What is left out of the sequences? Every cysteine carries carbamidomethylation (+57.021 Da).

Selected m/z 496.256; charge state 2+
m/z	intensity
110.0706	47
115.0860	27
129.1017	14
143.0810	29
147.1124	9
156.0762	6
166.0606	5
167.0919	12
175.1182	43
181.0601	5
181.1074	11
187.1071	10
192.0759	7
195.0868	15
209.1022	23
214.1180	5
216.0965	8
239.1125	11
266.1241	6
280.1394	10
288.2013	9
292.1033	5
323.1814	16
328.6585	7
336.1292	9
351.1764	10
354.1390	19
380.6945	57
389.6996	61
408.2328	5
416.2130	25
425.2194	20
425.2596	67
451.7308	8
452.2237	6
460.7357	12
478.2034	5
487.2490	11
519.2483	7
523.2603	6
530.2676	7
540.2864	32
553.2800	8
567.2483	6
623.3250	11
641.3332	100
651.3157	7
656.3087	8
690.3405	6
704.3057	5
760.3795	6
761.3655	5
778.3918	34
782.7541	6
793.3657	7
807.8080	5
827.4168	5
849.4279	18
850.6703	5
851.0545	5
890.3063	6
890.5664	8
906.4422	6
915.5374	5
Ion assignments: 175.1182 (y1 +R); 288.2013 (y2 +L); 425.2596 (y3 +H); 540.2864 (y4 +D); 641.3332 (y5 +T); 778.3918 (y6 +H); 389.6996 (y6 2+); 849.4279 (y7 +A); 425.2194 (y7 2+); 460.7357 (y8 2+ +A); 143.0810 (b2 +AA); 214.1180 (b3 +A); 351.1764 (b4 +H); 452.2237 (b5 +T); 567.2483 (b6 +D); 704.3057 (b7 +H); 408.2328 (y3-NH3); 523.2603 (y4-NH3); 623.3250 (y5-H2O); 760.3795 (y6-H2O); 761.3655 (y6-NH3); 380.6945 (y6-H2O 2+); 416.2130 (y7-H2O 2+); 451.7308 (y8-H2O 2+); 115.0860 (a2); 323.1814 (a4); 487.2490 (parent-H2O 2+); 181.1074 (internal-AH-CO); 209.1022 (internal-AH); 239.1125 (internal-HT); 280.1394 (internal-AAH); 336.1292 (internal-HTD-H2O); 354.1390 (internal-HTD); 110.0706 (immonium H)
Sequences that fit:
1. AAAHTDHLR (confidence 0.99)
Molecular formula: C41H66N16O13 | Calculated monoisotopic mass: 990.4995 Da | Share of listed intensity explained: 78% | Backbone bonds with an ion: 8 of 8 | Protein: MICOS complex subunit MIC60 (IMMT, Q16891) | Protein positions: 487-495 | Order not fixed by the main ion series: none

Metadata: The sample was obtained from Homo sapiens. Conditions of this sample: clinical group: histologically normal; time: adult; material: heart; extract: SDS-PAGE gel protein fractionation; method: gel fractionation, LTQ Orbitrap Elite; fraction: 09. Precursor fragmentation: HCD.